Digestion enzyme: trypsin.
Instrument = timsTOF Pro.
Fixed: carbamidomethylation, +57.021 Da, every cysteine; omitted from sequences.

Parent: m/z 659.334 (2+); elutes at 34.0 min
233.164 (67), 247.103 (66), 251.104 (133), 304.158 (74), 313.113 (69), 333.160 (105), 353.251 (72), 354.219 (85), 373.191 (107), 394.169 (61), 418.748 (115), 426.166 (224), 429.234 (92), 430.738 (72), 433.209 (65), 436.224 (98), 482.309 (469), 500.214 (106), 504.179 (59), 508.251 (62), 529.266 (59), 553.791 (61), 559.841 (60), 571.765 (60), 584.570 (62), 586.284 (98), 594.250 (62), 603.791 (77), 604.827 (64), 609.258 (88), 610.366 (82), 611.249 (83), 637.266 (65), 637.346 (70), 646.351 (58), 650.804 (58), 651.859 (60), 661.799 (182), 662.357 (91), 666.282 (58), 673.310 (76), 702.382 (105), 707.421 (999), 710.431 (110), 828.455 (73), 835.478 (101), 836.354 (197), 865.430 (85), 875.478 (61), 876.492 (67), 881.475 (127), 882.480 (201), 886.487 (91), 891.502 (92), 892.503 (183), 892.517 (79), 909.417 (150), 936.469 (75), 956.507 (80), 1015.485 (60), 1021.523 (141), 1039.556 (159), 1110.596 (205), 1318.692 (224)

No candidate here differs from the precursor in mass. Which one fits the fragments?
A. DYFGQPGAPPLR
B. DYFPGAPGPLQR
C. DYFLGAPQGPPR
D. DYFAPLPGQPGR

Selected: A, DYFGQPGAPPLR. Match counts for b and y ions: 10 for A, 4 for B, 3 for C and 4 for D.

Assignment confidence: 99%
Assigned peaks:
- y7, 707.42
- y4, 482.31
- b3, 426.17
- b8, 836.35
- y9, 892.50
- y10, 1039.56
- a2, 251.10
- y8, 835.48
- y7++, 354.22
- b5, 611.25
- y6, 610.37
- y9-NH3, 875.48